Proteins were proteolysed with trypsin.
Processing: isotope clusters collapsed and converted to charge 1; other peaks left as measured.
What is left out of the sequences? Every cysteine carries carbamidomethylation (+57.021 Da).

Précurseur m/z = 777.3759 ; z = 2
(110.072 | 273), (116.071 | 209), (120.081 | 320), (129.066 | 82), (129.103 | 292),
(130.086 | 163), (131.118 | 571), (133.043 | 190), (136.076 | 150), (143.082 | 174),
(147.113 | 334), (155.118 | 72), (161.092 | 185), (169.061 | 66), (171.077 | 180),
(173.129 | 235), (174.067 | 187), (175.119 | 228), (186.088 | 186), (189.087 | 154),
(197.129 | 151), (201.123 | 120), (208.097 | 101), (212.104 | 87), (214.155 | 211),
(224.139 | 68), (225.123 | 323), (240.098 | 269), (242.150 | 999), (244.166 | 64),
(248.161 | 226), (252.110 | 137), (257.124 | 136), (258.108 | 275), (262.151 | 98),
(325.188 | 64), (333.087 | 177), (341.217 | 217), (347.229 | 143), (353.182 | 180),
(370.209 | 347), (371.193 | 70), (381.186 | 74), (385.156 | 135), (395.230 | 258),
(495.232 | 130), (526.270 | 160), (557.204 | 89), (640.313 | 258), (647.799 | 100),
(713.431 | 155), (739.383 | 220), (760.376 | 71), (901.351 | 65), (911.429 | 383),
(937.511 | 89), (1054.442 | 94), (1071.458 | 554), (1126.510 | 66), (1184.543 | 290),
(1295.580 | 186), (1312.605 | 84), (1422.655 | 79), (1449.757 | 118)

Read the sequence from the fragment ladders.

The 2+ precursor at m/z 777.3759 corresponds to a neutral mass of 1552.737 Da.

y ladder, starting at 19.018 for water plus a proton, read from the C-terminus:
y1 147.113: +128.095 = K
y2 248.161: +101.048 = T
y3 395.230: +147.069 = F
y4 526.270: +131.040 = M
y5 640.313: +114.043 = N
y6 739.383: +99.070 = V
y8 911.429: +172.046 = a gap, perhaps D + G
y9 1071.458: +160.029 = C(+57.02)
y10 1184.543: +113.085 = L/I
y11 1312.605: +128.062 = Q
Taking the last y ion from MH+ leaves 241.14 = a gap, perhaps L/I + Q

b series, read from the N-terminus, beginning at a proton (1.007):
b2 242.150: +241.143 = a gap, perhaps L/I + Q
b3 370.209: +128.059 = Q

These steps get as far as [241.143 Da]QLC[172.046 Da]VNMFTK, leaving the gaps open. Read L as L or I.

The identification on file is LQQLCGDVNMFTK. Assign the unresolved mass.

241.143 Da is LQ, whose residues add up to 241.143.
172.046 Da is GD, whose residues add up to 172.048.
The whole peptide comes to 1552.738 Da, against 1552.737 measured.

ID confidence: 0.99
Peak annotations:
  120.081 imm F
  129.103 y1-H2O
  130.086 y1-NH3
  133.043 imm C(cam)
  147.113 y1
  214.155 a2
  224.139 b2-H2O
  225.123 b2-NH3
  242.150 b2
  248.161 y2
  257.124 int QQ
  333.087 int CGD
  353.182 b3-NH3
  370.209 b3
  395.230 y3
  526.270 y4
  640.313 y5
  647.799 y11-H2O++
  739.383 y6
  911.429 y8
  1054.442 y9-NH3
  1071.458 y9
  1184.543 y10
  1295.580 y11-NH3
  1312.605 y11
  1422.655 y12-H2O